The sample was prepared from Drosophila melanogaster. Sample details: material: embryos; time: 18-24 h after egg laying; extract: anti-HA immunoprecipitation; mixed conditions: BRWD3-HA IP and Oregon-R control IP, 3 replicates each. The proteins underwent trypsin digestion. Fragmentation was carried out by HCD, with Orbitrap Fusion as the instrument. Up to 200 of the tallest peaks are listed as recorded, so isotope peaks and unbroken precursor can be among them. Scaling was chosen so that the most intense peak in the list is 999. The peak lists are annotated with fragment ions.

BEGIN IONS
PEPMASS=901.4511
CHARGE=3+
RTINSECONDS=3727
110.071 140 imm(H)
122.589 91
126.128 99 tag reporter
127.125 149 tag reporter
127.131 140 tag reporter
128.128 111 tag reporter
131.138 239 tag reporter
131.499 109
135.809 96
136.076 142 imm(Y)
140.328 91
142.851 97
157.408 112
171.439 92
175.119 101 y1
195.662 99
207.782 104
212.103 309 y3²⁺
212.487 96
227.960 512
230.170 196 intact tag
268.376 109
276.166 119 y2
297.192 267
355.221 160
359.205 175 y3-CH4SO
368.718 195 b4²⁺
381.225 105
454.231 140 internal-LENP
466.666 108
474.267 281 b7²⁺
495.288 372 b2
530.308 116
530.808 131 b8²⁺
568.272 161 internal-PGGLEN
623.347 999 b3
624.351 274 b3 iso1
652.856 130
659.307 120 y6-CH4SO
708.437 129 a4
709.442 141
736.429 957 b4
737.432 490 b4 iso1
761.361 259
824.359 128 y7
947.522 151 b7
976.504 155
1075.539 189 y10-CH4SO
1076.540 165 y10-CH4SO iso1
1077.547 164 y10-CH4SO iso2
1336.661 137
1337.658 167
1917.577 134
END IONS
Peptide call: [TMT6plex]-QHQIPGGLENPYTTLTANDM[Oxidation]TR (fairly confident, 90%)
Calculated monoisotopic mass: 2701.3333 Da
Error: -0.7 ppm
Bonds covered: 9 of 21
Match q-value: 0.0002
From protein: Alpha-actinin, sarcomeric (Actn, P18091)
Protein positions: 613-634
Species: Drosophila melanogaster